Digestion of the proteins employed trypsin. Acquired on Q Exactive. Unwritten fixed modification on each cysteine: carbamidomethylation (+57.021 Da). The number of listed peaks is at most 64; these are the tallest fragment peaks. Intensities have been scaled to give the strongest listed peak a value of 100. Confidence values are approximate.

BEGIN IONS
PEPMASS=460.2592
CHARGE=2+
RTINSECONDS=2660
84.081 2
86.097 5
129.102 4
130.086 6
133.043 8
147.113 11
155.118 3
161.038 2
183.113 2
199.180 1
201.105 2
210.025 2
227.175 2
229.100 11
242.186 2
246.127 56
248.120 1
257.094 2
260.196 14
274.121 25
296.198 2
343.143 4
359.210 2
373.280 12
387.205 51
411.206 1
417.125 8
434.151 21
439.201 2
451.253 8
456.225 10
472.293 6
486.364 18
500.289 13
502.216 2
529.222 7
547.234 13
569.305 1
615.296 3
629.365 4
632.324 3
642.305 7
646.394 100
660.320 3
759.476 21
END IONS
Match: CLCLLIK [99%]
Molecular formula: C40H74N10O10S2 | Matched intensity: 86% | Bond coverage: 6 of 6 | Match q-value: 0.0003 | Precursor neutral mass: 918.504 Da | Stretches of unproven order: none
Peak assignments:
m/z 646.394: y5
m/z 246.127: a2
m/z 387.205: internal LCL
m/z 274.121: b2
m/z 434.151: b3
m/z 759.476: y6
m/z 486.364: y4
m/z 260.196: y2
m/z 500.289: internal LCLL
m/z 547.234: b4
m/z 373.280: y3
m/z 147.113: y1
m/z 133.043: a1
m/z 451.253: precursor-H2O^2
m/z 529.222: b4-H2O
m/z 642.305: b5-H2O
m/z 130.086: y1-NH3
m/z 86.097: immonium L/I
m/z 129.102: y1-H2O
m/z 629.365: y5-NH3
m/z 632.324: a5
m/z 660.320: b5
m/z 227.175: internal LL
m/z 84.081: immonium K-NH3
m/z 242.186: y2-H2O
m/z 199.180: internal LL-CO